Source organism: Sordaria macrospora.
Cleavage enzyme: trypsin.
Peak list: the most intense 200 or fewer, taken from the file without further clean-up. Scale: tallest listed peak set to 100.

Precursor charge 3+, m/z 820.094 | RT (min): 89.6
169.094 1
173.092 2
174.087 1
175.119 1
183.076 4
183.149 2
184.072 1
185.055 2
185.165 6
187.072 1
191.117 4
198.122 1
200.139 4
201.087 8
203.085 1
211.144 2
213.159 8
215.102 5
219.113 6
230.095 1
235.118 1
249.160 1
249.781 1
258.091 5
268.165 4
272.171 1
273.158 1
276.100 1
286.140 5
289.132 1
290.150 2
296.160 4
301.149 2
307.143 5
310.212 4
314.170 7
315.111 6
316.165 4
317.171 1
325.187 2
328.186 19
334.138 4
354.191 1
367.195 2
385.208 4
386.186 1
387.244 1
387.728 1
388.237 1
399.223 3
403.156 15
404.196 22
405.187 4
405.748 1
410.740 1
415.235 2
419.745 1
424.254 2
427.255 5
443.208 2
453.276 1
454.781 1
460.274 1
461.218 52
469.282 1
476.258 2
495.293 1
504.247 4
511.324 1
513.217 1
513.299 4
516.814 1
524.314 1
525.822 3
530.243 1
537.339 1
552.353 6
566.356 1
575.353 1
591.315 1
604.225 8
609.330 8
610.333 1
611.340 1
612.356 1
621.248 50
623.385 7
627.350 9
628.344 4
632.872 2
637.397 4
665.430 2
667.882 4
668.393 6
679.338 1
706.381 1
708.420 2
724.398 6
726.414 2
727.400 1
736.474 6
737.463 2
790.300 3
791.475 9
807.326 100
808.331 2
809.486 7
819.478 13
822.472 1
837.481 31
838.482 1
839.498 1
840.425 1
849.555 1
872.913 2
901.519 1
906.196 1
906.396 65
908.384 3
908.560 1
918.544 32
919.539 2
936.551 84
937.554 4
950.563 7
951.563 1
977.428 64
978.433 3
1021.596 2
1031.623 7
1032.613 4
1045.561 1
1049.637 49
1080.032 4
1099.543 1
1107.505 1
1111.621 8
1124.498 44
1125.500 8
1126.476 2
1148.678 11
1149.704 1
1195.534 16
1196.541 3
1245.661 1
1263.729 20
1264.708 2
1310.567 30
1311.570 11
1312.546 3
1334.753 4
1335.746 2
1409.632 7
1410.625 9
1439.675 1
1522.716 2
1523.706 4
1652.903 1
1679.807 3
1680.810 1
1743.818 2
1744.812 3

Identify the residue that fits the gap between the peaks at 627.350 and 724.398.
The residue mass of proline (P) is 97.053, which matches the gap of 97.048.

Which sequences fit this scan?
EAIAKNPIVIVDAFAVWC[Carbamidomethyl]GPC[Carbamidomethyl]K
Conf.: 99%
Could also be: none in contention

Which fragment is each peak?
807.326,y6
936.551,b9
906.396,y7
977.428,y8
461.218,y4
621.248,y5
1049.637,b10
1124.498,y9
918.544,b9-H2O
837.481,b8
1310.567,y11
404.196,y3
1263.729,b12
328.186,int. IVD
1195.534,y10
1311.570,y11 M+1
627.350,b6
1410.625,y12 M+1
213.159,int. IV
609.330,b6-H2O
201.087,b2
1125.500,y9 M+1
604.225,y5-NH3
1409.632,y12
1031.623,b10-H2O
314.170,b3
809.486,a8
315.111,int. C[Carbamidomethyl]GP
185.165,int. IV-CO
219.113,int. AF
724.398,b7
286.140,int. VDA
307.143,y2
215.102,int. VD
427.255,int. VIVD
258.091,int. PC[Carbamidomethyl]
667.882,b13(2+)
513.299,b5
334.138,int. DAF
310.212,int. PIV
296.160,b3-H2O
937.554,b9 M+1
1032.613,b10-NH3
200.139,int. AK
191.117,int. AF-CO
385.208,b4
183.076,b2-H2O
978.433,y8 M+1
1196.541,y10 M+1
790.300,y6-NH3
399.223,int. IVDA
211.144,int. PI
173.092,a2
290.150,int. AFA
325.187,int. NPI
424.254,int. NPIV
1522.716,y13
367.195,b4-H2O
808.331,y6 M+1
183.149,int. PI-CO
443.208,y4-H2O
706.381,b7-H2O
610.333,b6-H2O M+1
495.293,b5-H2O
908.560,a9
386.186,y3-H2O
289.132,y2-H2O
187.072,int. DA
230.095,int. PC[Carbamidomethyl]-CO
354.191,b7-NH3(2+)
838.482,b8 M+1
611.340,b6-H2O M+2